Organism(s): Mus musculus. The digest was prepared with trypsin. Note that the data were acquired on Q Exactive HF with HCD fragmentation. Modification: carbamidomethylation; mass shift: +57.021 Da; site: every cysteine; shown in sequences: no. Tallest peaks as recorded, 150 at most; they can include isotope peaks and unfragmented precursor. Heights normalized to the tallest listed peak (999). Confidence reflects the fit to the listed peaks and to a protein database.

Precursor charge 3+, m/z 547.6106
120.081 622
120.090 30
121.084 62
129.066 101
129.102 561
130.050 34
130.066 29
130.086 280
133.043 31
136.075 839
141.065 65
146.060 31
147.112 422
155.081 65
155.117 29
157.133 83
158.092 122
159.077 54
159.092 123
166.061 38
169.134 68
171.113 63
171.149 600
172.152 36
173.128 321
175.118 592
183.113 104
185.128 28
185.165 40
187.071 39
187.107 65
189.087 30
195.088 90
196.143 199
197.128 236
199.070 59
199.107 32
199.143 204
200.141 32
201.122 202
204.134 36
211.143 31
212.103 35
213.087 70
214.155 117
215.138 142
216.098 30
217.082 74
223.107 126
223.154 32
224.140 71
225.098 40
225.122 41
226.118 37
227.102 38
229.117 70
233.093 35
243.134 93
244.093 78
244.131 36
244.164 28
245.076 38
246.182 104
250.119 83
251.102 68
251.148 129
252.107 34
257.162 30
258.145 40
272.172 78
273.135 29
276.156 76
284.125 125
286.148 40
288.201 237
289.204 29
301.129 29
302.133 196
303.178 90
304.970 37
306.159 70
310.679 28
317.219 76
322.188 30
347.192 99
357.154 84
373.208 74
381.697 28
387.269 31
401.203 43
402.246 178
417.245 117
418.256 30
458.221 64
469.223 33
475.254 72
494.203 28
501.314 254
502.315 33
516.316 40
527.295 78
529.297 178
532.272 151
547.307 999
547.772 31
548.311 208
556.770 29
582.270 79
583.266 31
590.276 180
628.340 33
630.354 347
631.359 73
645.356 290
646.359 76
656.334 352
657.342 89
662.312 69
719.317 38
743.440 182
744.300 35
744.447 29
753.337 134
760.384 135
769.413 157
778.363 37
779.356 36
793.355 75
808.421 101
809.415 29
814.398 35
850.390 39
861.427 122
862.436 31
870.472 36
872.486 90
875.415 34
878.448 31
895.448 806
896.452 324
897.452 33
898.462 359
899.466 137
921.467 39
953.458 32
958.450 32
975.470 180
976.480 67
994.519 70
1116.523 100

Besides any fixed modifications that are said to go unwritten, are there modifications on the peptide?
No modification to report.

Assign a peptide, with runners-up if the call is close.
1. QLLSSHNTDLDELR 99%

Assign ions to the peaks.
y(1)-NH3 158.092
y(1) 175.118
a(2) 214.155
b(2)-H2O 224.140
b(2)-NH3 225.122
y(2) 288.201
y(2)+i 289.204
b(7)-H2O²⁺ 381.697
y(3) 417.245
b(5) 529.297
y(4) 532.272
y(9)²⁺ 556.770
y(5) 645.356
y(5)+i 646.359
y(6) 760.384
y(7) 861.427
y(7)+i 862.436
y(8)-NH3 958.450
y(8) 975.470
y(8)+i 976.480
Likely interfering peptide: NYLHYSLYDQAEK, 3+, precursor 548.59. Ions: y(1) 147.112, y(2) 276.156, y(3) 347.192, y(5) 590.276, y(6) 753.337, y(8) 953.458, y(9) 1116.523